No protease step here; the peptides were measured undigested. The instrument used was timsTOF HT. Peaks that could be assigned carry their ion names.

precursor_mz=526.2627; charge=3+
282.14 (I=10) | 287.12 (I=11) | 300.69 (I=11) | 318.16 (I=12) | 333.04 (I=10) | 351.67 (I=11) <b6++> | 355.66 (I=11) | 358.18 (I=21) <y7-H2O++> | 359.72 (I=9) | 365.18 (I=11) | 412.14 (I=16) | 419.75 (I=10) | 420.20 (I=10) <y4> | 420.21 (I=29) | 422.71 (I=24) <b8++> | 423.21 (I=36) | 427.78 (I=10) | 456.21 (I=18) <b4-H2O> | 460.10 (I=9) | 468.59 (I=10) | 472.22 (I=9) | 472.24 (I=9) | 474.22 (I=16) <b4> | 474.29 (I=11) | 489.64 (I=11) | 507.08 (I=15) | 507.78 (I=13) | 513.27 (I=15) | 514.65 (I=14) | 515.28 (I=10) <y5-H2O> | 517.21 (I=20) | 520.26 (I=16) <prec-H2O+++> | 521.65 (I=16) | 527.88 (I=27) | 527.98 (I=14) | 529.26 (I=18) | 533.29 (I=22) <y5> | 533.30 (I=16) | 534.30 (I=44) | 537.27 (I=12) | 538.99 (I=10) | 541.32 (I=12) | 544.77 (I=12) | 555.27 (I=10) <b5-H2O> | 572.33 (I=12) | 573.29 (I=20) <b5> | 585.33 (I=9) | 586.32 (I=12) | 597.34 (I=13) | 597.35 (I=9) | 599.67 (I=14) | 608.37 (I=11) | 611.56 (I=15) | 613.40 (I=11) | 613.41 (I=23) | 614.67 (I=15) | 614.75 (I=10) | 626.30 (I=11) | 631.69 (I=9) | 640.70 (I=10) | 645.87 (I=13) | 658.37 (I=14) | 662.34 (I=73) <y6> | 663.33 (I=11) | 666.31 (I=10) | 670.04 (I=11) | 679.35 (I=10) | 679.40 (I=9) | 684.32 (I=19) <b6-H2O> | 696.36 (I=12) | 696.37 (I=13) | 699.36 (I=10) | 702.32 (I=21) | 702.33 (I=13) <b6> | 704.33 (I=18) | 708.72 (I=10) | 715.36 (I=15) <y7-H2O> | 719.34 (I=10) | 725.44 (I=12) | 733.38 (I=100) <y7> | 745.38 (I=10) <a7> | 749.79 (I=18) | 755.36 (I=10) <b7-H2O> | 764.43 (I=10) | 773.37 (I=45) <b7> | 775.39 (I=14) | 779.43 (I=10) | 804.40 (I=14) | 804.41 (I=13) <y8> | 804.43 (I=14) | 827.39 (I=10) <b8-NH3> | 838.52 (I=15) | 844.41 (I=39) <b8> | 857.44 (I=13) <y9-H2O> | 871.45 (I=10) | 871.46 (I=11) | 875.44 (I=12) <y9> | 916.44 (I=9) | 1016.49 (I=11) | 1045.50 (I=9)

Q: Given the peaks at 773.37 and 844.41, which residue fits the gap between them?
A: The gap comes to 71.04. The residue that fits is alanine (A), residue mass 71.04.

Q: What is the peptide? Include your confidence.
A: [Acetyl]-SEKSVEAAAELSAKD 0.99

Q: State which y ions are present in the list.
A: y4, y5, y6, y7, y8 and y9.